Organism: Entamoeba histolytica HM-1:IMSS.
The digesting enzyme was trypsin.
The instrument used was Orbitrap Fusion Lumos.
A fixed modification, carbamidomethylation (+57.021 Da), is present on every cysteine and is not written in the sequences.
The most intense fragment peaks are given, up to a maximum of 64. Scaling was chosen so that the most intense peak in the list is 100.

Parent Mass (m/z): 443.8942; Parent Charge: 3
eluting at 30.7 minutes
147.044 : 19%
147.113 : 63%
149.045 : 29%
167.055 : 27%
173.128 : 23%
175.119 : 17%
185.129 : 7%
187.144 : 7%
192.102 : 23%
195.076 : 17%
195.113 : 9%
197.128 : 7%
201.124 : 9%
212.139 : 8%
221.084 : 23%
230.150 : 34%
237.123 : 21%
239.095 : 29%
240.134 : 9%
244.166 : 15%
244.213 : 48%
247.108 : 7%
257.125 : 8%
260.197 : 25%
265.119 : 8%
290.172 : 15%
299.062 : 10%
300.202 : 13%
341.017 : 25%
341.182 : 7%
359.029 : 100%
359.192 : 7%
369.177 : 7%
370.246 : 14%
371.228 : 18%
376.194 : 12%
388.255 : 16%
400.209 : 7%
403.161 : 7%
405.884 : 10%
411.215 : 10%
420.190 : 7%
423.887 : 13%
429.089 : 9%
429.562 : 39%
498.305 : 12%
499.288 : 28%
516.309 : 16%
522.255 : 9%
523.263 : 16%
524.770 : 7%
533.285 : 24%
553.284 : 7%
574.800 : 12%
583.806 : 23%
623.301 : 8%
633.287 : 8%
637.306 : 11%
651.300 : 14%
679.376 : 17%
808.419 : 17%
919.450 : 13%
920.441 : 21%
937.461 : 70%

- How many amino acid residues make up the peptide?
  It contains 10 residues.

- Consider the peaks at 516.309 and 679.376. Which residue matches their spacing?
  gap=163.067; residue=tyrosine (Y); residue mass=163.063

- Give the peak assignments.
  147.113 y(1) +K
260.197 y(2) +L
388.255 y(3) +Q
516.309 y(4) +Q
679.376 y(5) +Y
808.419 y(6) +E
937.461 y(7) +E
533.285 y(8)++ +K
583.806 y(9)++ +T
265.119 b(2) +YT
522.255 b(4) +KE
651.300 b(5) +E
370.246 y(3)-H2O
371.228 y(3)-NH3
498.305 y(4)-H2O
499.288 y(4)-NH3
919.450 y(7)-H2O
920.441 y(7)-NH3
524.770 y(8)-NH3++
574.800 y(9)-H2O++
247.108 b(2)-H2O
633.287 b(5)-H2O
237.123 a(2)
623.301 a(5)
341.182 TKE-H2O internal
359.192 TKE internal
420.190 YQQ internal

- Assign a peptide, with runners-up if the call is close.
  YTKEEYQQLK, confident